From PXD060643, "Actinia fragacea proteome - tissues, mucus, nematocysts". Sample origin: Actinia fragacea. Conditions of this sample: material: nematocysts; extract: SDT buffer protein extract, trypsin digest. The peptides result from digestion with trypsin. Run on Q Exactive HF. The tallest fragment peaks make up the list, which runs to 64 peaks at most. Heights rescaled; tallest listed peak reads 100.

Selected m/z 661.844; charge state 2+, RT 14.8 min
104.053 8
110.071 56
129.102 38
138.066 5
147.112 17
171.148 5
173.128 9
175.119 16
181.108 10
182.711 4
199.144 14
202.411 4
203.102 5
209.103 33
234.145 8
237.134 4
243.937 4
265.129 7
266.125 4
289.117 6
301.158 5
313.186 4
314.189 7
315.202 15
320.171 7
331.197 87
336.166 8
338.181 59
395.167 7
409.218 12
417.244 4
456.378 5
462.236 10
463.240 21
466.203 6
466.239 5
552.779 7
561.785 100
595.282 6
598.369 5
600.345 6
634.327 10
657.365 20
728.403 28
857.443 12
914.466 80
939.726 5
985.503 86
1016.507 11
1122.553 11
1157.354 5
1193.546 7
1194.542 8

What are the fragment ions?
- y1+ +R, 175.119
- y6+, 600.345
- y7+ +G, 657.365
- y8+ +A, 728.403
- y9+ +E, 857.443
- y10+ +G, 914.466
- y11+ +A, 985.503
- y12+ +H, 1122.553
- y12++, 561.785
- b3+ +TVH, 338.181
- b4+ +A, 409.218
- b5+ +G, 466.239
- b6+ +E, 595.282
- y12-H2O++, 552.779
- b3-H2O+, 320.171
- a2+, 173.128
- int. HA-CO, 181.108
- int. HA, 209.103
- int. VH, 237.134
- int. HAG, 266.125
- int. HAGE, 395.167
- immonium H, 110.071

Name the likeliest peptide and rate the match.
{"TVHAGEAGPAASVR": "99%"}

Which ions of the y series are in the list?
y1, y6, y7, y8, y9, y10, y11 and y12.